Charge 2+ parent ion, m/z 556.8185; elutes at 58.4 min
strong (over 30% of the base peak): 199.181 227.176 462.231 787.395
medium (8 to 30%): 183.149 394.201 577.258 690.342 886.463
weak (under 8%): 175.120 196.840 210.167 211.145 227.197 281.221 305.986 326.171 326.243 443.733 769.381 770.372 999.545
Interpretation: ILVPIDGTER (confidence 99%)
Formula: C49H85N13O16 | Backbone bonds with an ion: 7 of 9 | Protein match: Universal stress protein A (UspA) (CD630_08120, Q18A09) | Taxon: Clostridioides difficile | Precursor neutral mass: 1111.622 Da | Order taken from the database: G7-E9
Ion assignments: y1 175.12; internal PI-CO 183.15; a2 199.18; internal PI 211.15; b2 227.18; internal PID 326.17; b3 326.24; y7 2+ 394.20; y8 2+ 443.73; y4 462.23; y5 577.26; y6 690.34; y7-H2O 769.38; y7-NH3 770.37; y7 787.40; y8 886.46; y9 999.55

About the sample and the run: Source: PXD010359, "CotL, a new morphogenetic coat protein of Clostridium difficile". The biological material was derived from Clostridioides difficile 630. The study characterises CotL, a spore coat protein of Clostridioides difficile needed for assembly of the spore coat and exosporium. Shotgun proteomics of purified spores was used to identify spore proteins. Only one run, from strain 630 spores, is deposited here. Sample conditions: strain: 630; material: spores; extract: total spore proteins, urea 8 M. Proteolysis: trypsin. Run on Q Exactive HF, fragmented with HCD.